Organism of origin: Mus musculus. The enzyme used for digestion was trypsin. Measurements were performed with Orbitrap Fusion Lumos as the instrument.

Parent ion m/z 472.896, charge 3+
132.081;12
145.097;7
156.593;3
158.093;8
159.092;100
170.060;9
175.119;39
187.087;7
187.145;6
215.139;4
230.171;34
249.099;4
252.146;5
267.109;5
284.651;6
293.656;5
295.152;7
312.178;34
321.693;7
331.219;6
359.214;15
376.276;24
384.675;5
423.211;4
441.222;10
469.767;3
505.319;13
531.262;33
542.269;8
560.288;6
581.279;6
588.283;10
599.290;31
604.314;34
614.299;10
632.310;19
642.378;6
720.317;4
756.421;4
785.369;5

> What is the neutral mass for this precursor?
1415.666 Da, found by subtracting 1.00728 from the m/z and multiplying the difference by 3.

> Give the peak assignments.
159.092: Imm-W
175.119: y1+
230.171: cleaved tag
312.178: y2+
604.314: a4+
531.262: b3+
599.290: y5+
632.310: b4+
359.214: b1+
614.299: b4-H2O+
441.222: y3+
542.269: y4+
158.093: y1-NH3+
295.152: y2-NH3+
331.219: a1+
581.279: y5-H2O+
267.109: internal EH
785.369: y6+
384.675: y6-NH3++
249.099: internal EH-H2O
423.211: y3-H2O+
156.593: y2++

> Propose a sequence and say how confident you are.
[TMT6plex]-EDGTWGTEHR - high, 99%

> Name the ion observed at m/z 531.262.
m/z 531.262, ion b3+, the first 3 residues (EDG), charge 1+.

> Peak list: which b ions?
b1, b3 and b4.